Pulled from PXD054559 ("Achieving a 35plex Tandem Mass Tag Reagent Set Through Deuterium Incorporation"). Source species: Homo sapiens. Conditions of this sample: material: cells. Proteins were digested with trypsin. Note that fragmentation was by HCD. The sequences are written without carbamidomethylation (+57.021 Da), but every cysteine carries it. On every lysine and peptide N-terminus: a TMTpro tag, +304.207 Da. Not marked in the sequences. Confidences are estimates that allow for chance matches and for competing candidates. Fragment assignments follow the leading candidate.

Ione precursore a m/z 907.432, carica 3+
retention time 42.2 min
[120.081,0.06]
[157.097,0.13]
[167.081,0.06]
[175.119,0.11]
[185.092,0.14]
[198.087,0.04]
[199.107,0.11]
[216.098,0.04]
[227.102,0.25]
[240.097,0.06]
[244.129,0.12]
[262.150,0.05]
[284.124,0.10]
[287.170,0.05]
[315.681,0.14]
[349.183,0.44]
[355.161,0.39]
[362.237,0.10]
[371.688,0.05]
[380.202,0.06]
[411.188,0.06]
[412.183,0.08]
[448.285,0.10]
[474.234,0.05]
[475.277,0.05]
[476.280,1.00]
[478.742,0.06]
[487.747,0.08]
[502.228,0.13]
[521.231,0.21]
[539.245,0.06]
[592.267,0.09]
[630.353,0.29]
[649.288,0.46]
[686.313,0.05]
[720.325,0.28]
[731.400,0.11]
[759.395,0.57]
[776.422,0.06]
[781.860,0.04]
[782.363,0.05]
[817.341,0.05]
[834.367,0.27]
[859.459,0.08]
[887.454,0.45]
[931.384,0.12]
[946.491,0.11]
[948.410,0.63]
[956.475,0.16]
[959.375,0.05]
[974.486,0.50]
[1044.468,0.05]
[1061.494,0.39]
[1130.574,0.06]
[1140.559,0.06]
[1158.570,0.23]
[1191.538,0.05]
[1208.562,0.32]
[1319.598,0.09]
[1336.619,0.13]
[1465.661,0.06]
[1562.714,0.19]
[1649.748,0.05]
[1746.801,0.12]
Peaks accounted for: b2 (476.280), y10 (948.410), b5 (759.395), b7 (974.486), y7 (649.288), b6 (887.454), y3 (349.183), internal PEQ (355.161), y11 (1061.494), y12 (1208.562), b4 (630.353), y8 (720.325), y9 (834.367), internal PE (227.102), b9 (1158.570), y5 (521.231), y15 (1562.714), b7-H2O (956.475), internal SP (185.092), internal SP-CO (157.097), y13 (1336.619), internal PEQF (502.228), y17 (1746.801), y10-NH3 (931.384), a5 (731.400), y1 (175.119), a7 (946.491), internal PE-CO (199.107), internal PGE (284.124), b1 (362.237), a2 (448.285), y6 (592.267), y13-NH3 (1319.598), internal PGEQ (412.183), a6 (859.459), b9-H2O (1140.559), internal PSPE (411.188), a9 (1130.574), imm F (120.081), internal SP-H2O (167.081), y14 (1465.661), internal PSPEQ (539.245), y15++ isotope (782.363), y11-NH3 (1044.468), y16 (1649.748), internal PSPEQF (686.313), y2 (262.150), y12-NH3 (1191.538), y9-NH3 (817.341), internal QS-H2O (198.087), internal QS (216.098), y15++ (781.860)
Leading candidate: GNPGEQSPSPEQFINNAGAGDSSR (very high, 99%)
Explained intensity: 92%
Cleavages seen: 21 of 23
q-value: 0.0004
Measured neutral mass: 2719.274 Da
Residues the ladder does not order: P3-G4, G20-D21